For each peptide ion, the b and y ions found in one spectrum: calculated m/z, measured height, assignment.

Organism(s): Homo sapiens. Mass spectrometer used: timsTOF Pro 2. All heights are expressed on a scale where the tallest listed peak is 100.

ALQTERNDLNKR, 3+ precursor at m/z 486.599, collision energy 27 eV
303.21	22	y2
313.19	74	b3
407.21	41	b7 2+
417.26	39	y3
458.26	61	y7 2+
464.73	26	b8 2+
522.78	91	y8 2+
530.34	40	y4
573.30	100	y9 2+
637.33	97	y10 2+
642.34	16	b11 2+
645.37	11	y5
693.88	35	y11 2+
928.45	49	b8

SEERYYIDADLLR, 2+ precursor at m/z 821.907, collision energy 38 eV
401.29	57	y3
587.35	43	y5
702.38	81	y6
815.46	24	y7
828.35	44	b6
1141.59	22	y9
1242.53	100	b10

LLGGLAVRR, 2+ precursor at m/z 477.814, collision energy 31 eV
284.20	25	b3
331.22	50	y2
341.22	45	b4
430.29	10	y3
501.33	100	y4
614.41	12	y5
671.43	26	y6
728.45	43	y7
780.51	23	b8

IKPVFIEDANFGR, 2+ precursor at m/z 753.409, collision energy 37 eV
232.14	10	y2
242.19	8	b2
379.21	18	y3
493.25	21	y4
564.29	42	y5
585.38	8	b5
679.32	65	y6
808.36	9	y7
827.50	29	b7
921.44	23	y8
1068.51	100	y9
1167.58	19	y10
1264.63	57	y11
1274.68	8	b11

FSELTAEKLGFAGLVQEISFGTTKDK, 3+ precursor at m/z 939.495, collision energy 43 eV
364.15	85	b3
390.23	80	y3
477.23	86	b4
491.28	38	y4
498.77	18	y9 2+
578.28	34	b5
592.33	100	y5
627.32	85	y11 2+
647.84	31	b12 2+
649.35	48	y6
676.35	92	b13 2+
676.86	65	y12 2+
733.40	56	y13 2+
778.36	61	b7
782.42	62	b15 2+
796.42	68	y7
797.43	62	y15 2+
883.45	32	y8
906.46	35	b8
910.98	15	b17 2+
956.01	14	y18 2+
996.54	17	y9
1019.54	51	b9
1020.06	49	y19 2+
1076.56	100	b10
1084.57	89	b20 2+
1120.10	35	y21 2+
1125.58	39	y10
1163.60	56	b22 2+
1170.63	31	y22 2+
1253.64	48	y11
1291.69	97	y24 2+
1335.69	14	b25 2+
1351.69	46	b13
1352.71	17	y12
1465.79	52	y13
1522.81	39	y14
1563.84	58	b15
1593.85	15	y15

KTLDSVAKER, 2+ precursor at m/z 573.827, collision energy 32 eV
230.15	37	b2
304.16	32	y2
432.26	9	y3
458.26	23	b4
503.29	50	y4
602.36	49	y5
644.36	40	b6
689.39	86	y6
715.40	18	b7
804.42	86	y7
843.49	9	b8
917.51	78	y8
972.54	31	b9
1018.55	100	y9

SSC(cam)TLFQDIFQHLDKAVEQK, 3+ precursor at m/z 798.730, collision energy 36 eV
275.17	100	y2
335.10	14	b3
404.21	73	y3
436.15	73	b4
534.30	66	y9 2+
549.23	49	b5
574.32	17	y5
671.86	49	y11 2+
696.30	14	b6
702.41	28	y6
785.91	73	y13 2+
817.44	41	y7
849.94	79	y14 2+
923.48	93	y15 2+
930.53	35	y8
980.02	97	y16 2+
1030.54	34	y17 2+
1067.58	51	y9
1110.56	54	y18 2+
1455.80	14	y12

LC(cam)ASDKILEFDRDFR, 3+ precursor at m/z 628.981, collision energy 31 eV
274.12	51	b2
322.19	100	y2
345.16	69	b3
428.21	79	y6 2+
437.21	67	y3
549.27	56	y8 2+
593.32	39	y4
605.81	72	y9 2+
646.81	48	b11 2+
669.86	91	y10 2+
724.86	51	b12 2+
727.38	16	y11 2+
770.89	29	y12 2+
782.38	51	b13 2+
806.41	69	y13 2+
886.43	59	y14 2+
1030.52	13	b9
1097.54	38	y8
1177.59	39	b10
1292.62	72	b11

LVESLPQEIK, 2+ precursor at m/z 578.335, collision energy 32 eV
260.20	8	y2
342.20	15	b3
389.24	31	y3
429.23	17	b4
517.30	44	y4
614.35	100	y5
639.37	35	b6
727.43	33	y6
814.47	33	y7
943.51	24	y8
1042.58	20	y9

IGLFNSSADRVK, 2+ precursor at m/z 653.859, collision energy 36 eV
284.20	100	b3
402.28	21	y3
431.27	9	b4
517.31	12	y4
545.31	10	b5
588.35	21	y5
675.38	54	y6
762.41	32	y7
876.45	83	y8
1023.52	34	y9
1136.61	29	y10
1193.63	38	y11

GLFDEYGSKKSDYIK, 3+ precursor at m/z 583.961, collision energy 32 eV
423.26	31	y3
441.26	100	y7 2+
513.28	29	y9 2+
563.28	27	b10 2+
594.82	61	y10 2+
625.32	44	y5
659.34	31	y11 2+
716.85	50	y12 2+
753.41	43	y6
790.39	12	y13 2+
881.51	40	y7
968.54	50	y8
1025.56	16	y9
1125.56	27	b10
1188.63	12	y10

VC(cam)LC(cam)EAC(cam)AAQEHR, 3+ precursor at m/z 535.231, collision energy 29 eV
312.18	51	y2
356.18	72	y6 2+
373.19	34	b3
436.20	35	y7 2+
471.71	36	y8 2+
569.28	100	y4
616.25	70	y10 2+
640.32	28	y5
711.35	51	y6
871.38	34	y7
942.42	84	y8
1071.46	14	y9

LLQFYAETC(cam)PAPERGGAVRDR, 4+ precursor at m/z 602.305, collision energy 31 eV
273.16	48	y4 2+
508.27	15	y9 2+
556.80	79	y10 2+
640.84	18	y12 2+
665.37	100	b5
730.40	90	y7
771.38	34	y14 2+
835.91	57	y15 2+
838.91	19	b14 2+
867.42	39	b15 2+
871.42	37	y16 2+

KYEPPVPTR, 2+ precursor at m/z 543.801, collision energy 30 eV
292.17	9	b2
373.22	26	y3
421.21	18	b3
472.29	15	y4
569.34	15	y5
666.39	100	y6
795.44	12	y7
958.50	16	y8